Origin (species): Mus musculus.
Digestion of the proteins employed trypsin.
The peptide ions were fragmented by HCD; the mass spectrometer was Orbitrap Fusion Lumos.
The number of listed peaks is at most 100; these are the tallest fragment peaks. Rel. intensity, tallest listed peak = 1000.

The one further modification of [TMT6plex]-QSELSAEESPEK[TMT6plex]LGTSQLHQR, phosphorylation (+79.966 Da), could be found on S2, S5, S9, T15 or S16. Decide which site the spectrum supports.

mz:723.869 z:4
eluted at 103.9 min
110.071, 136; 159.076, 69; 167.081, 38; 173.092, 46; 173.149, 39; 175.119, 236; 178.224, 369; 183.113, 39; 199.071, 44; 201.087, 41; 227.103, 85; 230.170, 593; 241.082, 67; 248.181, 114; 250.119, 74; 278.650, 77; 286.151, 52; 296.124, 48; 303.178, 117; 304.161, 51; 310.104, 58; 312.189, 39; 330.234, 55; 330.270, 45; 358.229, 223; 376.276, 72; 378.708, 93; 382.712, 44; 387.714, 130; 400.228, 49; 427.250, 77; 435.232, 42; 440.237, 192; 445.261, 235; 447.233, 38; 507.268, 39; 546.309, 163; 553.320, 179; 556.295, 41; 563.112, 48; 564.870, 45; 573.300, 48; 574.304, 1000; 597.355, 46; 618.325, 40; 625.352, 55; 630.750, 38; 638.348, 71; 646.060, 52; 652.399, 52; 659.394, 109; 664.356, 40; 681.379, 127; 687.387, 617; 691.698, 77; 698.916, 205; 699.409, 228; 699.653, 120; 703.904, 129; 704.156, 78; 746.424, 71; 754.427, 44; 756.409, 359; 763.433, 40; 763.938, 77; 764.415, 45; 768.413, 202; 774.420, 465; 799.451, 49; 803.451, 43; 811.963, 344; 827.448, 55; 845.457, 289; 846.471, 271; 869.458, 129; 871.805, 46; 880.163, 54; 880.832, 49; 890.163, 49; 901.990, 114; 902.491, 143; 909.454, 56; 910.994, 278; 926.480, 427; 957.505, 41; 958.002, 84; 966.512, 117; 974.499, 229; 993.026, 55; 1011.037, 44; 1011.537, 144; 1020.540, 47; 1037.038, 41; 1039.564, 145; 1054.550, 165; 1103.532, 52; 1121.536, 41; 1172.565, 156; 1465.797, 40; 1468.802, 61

Fits S9, not S5: b5 at 774.420, b6 at 845.457 and b7 at 974.499. Judged by y10^2 at 698.916, y12^2 at 811.963 and y8 at 926.480, the fit is to S9 and not to T15. Evidence: b3 at 574.304, b4 at 687.387 and b5 at 774.420. Fits S9. Does not fit S2. The site is S9, that is, [TMT6plex]-QSELSAEES[Phospho]PEK[TMT6plex]LGTSQLHQR.

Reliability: secure
Peak annotations:
* 175.12 = y1
* 303.18 = y2
* 440.24 = y3
* 553.32 = y4
* 681.38 = y5
* 768.41 = y6
* 869.46 = y7
* 435.23 = y7^2
* 926.48 = y8
* 1039.56 = y9
* 698.92 = y10^2
* 763.43 = y11^2
* 811.96 = y12^2
* 358.23 = b1
* 445.26 = b2
* 574.30 = b3
* 687.39 = b4
* 774.42 = b5
* 845.46 = b6
* 974.50 = b7
* 1103.53 = b8
* 286.15 = y2-NH3
* 664.36 = y5-NH3
* 909.45 = y8-NH3
* 754.43 = y11-H2O^2
* 803.45 = y12-NH3^2
* 846.47 = y13-H3PO4^2
* 910.99 = y14-H3PO4^2
* 1011.04 = y16-H3PO4^2
* 1054.55 = y17-H3PO4^2
* 427.25 = b2-H2O
* 556.30 = b3-H2O
* 756.41 = b5-H2O
* 827.45 = b6-H2O
* 1172.57 = b9-H3PO4
* 330.23 = a1
* 546.31 = a3
* 659.39 = a4
* 746.42 = a5
* 159.08 = int(SA)
* 173.09 = int(AE-CO)
* 201.09 = int(AE)
* 227.10 = int(PE)
* 507.27 = int(QLHQ)
* 110.07 = immonium H
* 230.17 = cleaved tag